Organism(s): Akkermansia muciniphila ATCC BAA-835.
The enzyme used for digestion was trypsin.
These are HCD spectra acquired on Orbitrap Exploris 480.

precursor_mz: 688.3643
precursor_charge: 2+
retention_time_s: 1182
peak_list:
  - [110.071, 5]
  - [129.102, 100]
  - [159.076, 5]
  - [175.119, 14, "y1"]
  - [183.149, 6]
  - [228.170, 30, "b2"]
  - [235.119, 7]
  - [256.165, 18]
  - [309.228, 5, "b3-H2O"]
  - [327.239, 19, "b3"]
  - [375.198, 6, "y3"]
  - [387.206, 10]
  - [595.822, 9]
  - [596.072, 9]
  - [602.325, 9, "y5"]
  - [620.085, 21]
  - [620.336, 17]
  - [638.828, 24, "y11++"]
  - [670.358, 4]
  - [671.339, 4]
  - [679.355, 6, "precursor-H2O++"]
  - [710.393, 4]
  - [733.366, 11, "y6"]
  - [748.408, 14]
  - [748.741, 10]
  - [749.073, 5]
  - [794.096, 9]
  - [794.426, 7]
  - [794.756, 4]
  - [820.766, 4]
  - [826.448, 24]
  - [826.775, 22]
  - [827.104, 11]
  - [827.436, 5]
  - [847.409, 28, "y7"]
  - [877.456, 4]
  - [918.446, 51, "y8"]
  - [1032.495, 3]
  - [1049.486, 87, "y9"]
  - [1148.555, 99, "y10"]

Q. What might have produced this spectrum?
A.
1. VKVMANMNIAER: 0.99

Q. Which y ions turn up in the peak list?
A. y1, y3, y5, y6, y7, y8, y9, y10 and y11.

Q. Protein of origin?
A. Type II secretion system protein E (Amuc_1585, B2ULL8), residues 228 to 239.